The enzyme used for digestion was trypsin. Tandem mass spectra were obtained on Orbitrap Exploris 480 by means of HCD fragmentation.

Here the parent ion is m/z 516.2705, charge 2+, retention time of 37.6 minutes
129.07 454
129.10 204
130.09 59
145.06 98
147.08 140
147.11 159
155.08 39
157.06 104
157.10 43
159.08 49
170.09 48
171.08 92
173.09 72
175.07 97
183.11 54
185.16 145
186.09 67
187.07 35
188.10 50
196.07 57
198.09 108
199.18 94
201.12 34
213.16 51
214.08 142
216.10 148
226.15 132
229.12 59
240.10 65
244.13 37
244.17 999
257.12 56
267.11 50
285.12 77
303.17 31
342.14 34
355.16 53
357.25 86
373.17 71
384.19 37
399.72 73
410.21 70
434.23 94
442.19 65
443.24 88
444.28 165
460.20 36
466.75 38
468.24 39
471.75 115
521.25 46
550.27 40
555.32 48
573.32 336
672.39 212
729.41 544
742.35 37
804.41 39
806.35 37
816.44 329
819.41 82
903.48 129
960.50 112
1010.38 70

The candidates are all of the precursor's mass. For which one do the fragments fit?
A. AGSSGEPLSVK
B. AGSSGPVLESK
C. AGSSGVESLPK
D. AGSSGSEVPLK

Chosen: C (AGSSGVESLPK). Totals of matched b and y ions: 8 for A, 8 for B, 12 for C and 9 for D.

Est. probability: 0.99
Fragment annotation: 129.07 (b2) | 129.10 (y1-H2O) | 130.09 (y1-NH3) | 145.06 (internal GS) | 147.08 (internal SS-CO) | 147.11 (y1) | 157.06 (internal SS-H2O) | 157.10 (internal GV) | 175.07 (internal SS) | 183.11 (internal SL-H2O) | 188.10 (a3) | 198.09 (b3-H2O) | 201.12 (internal SL) | 216.10 (b3) | 226.15 (y2-H2O) | 229.12 (internal VE) | 244.17 (y2) | 285.12 (b4-H2O) | 342.14 (b5-H2O) | 357.25 (y3) | 373.17 (internal SGVE) | 399.72 (y8-H2O^2+) | 443.24 (y9-H2O^2+) | 444.28 (y4) | 471.75 (y10-H2O^2+) | 573.32 (y5) | 672.39 (y6) | 729.41 (y7) | 816.44 (y8) | 903.48 (y9) | 960.50 (y10)